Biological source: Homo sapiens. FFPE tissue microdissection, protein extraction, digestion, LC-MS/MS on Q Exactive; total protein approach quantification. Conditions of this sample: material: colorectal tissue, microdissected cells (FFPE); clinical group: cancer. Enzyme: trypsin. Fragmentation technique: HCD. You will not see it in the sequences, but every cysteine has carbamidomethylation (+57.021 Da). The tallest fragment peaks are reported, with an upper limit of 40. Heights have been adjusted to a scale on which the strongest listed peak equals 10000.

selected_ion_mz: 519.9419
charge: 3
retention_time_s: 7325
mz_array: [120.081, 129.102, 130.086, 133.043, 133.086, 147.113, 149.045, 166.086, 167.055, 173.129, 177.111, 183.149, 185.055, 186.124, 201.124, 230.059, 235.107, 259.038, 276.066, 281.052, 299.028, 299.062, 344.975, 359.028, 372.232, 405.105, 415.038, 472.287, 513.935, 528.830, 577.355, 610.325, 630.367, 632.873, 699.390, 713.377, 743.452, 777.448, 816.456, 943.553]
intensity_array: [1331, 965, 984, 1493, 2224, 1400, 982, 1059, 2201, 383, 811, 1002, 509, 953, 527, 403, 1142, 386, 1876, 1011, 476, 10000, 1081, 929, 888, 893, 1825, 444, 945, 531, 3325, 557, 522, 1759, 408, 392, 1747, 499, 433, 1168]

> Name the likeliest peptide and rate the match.
- CDEPLSILVRNNK (prob. 0.99)

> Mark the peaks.
y1 at 147.113, y5 at 630.367, y6 at 743.452, y6^2 at 372.232, y8^2 at 472.287, y9^2 at 528.830, y10^2 at 577.355, y12^2 at 699.390, b2 at 276.066, b3 at 405.105, y1-H2O at 129.102, y1-NH3 at 130.086, y11-H2O^2 at 632.873, a1 at 133.043, precursor-H2O^3 at 513.935

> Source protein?
Ubiquitin-like protein ISG15 (ISG15, P05161), residues 78 to 90.